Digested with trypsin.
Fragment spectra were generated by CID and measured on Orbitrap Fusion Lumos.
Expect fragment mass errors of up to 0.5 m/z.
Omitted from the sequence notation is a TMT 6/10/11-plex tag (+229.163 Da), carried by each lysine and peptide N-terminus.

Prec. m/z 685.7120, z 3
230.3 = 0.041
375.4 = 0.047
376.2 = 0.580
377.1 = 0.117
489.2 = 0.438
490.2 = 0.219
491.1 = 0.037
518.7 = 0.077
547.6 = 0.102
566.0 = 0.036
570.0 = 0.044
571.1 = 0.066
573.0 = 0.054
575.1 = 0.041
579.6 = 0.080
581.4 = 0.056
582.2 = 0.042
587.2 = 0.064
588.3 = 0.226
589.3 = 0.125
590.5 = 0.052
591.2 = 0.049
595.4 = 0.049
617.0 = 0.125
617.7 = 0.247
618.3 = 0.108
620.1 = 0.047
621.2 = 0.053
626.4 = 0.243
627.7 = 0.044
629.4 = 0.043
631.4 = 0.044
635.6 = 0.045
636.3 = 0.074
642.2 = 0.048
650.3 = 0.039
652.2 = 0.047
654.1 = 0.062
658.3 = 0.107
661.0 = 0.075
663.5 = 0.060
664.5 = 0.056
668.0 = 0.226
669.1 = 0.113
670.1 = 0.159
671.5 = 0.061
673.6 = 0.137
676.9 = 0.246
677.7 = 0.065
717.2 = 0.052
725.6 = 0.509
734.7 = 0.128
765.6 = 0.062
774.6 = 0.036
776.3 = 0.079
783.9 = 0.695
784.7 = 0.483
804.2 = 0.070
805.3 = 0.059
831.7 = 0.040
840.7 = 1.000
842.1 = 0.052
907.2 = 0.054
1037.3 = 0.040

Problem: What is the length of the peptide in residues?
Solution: It contains 15 residues.

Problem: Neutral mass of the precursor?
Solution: 2054.114 Da. Working: subtract the proton mass 1.00728 from the m/z, then multiply by 3.

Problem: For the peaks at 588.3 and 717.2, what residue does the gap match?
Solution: Observed 128.9, residue mass 129.0, matched to glutamate (E).

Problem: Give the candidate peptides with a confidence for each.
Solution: {"TVQAFMEGSASEVLK": 0.99}

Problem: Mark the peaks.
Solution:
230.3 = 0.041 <?>
375.4 = 0.047 <?>
376.2 = 0.580 <y1+>
377.1 = 0.117 <y1+ isotope>
489.2 = 0.438 <y2+>
490.2 = 0.219 <?>
491.1 = 0.037 <?>
518.7 = 0.077 <b7++>
547.6 = 0.102 <b8++>
566.0 = 0.036 <?>
570.0 = 0.044 <?>
571.1 = 0.066 <?>
573.0 = 0.054 <?>
575.1 = 0.041 <?>
579.6 = 0.080 <?>
581.4 = 0.056 <?>
582.2 = 0.042 <?>
587.2 = 0.064 <?>
588.3 = 0.226 <y3+>
589.3 = 0.125 <?>
590.5 = 0.052 <?>
591.2 = 0.049 <?>
595.4 = 0.049 <?>
617.0 = 0.125 <?>
617.7 = 0.247 <b10-H2O++ or b10-NH3++>
618.3 = 0.108 <?>
620.1 = 0.047 <?>
621.2 = 0.053 <?>
626.4 = 0.243 <b10++>
627.7 = 0.044 <?>
629.4 = 0.043 <b4+>
631.4 = 0.044 <?>
635.6 = 0.045 <?>
636.3 = 0.074 <?>
642.2 = 0.048 <?>
650.3 = 0.039 <?>
652.2 = 0.047 <?>
654.1 = 0.062 <?>
658.3 = 0.107 <?>
661.0 = 0.075 <?>
663.5 = 0.060 <?>
664.5 = 0.056 <?>
668.0 = 0.226 <?>
669.1 = 0.113 <?>
670.1 = 0.159 <b11++>
671.5 = 0.061 <?>
673.6 = 0.137 <?>
676.9 = 0.246 <?>
677.7 = 0.065 <?>
717.2 = 0.052 <y4+>
725.6 = 0.509 <b12-H2O++>
734.7 = 0.128 <b12++>
765.6 = 0.062 <?>
774.6 = 0.036 <?>
776.3 = 0.079 <b5+>
783.9 = 0.695 <b13++>
784.7 = 0.483 <?>
804.2 = 0.070 <?>
805.3 = 0.059 <?>
831.7 = 0.040 <?>
840.7 = 1.000 <b14++>
842.1 = 0.052 <?>
907.2 = 0.054 <b6+>
1037.3 = 0.040 <?>

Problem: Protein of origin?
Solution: Spermatogenesis-associated serine-rich protein 2 (SPATS2, Q86XZ4), residues 65 to 79.